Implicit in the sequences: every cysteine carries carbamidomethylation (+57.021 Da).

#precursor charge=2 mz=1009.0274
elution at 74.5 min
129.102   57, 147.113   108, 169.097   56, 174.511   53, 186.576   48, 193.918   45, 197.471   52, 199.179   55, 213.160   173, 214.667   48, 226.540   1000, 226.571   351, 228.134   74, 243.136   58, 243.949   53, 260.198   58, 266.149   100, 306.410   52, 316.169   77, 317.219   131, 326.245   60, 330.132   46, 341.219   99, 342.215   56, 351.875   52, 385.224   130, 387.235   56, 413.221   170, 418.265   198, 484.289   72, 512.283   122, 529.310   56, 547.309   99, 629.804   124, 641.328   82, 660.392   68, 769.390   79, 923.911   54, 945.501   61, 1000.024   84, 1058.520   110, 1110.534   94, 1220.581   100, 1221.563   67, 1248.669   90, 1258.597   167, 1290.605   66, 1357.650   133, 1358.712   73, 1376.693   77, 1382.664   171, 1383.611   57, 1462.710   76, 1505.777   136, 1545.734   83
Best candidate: PPAFVEQSTTAEVLETGIK 0.99
Share of listed intensity explained: 38%
Cleavages seen: 13 of 18
Specificity: one end was not made by the enzyme
Residues whose order the peaks leave open: P1-A3, S8-T10, A11-E12
Fragment ions: 129.102 y1-H2O, 147.113 y1, 260.198 y2, 266.149 b3, 317.219 y3, 385.224 a4, 413.221 b4, 418.265 y4, 484.289 a5, 512.283 b5, 547.309 y5, 641.328 b6, 660.392 y6, 769.390 b7, 1000.024 precursor-H2O++, 1058.520 b10, 1248.669 y12, 1258.597 b12, 1357.650 b13, 1358.712 y13-H2O, 1505.777 y14

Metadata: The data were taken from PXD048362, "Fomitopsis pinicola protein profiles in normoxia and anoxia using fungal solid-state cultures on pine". Taxonomy: Fomitopsis pinicola. The peptides come from proteins digested with trypsin. The spectra were recorded on Orbitrap Exploris 480.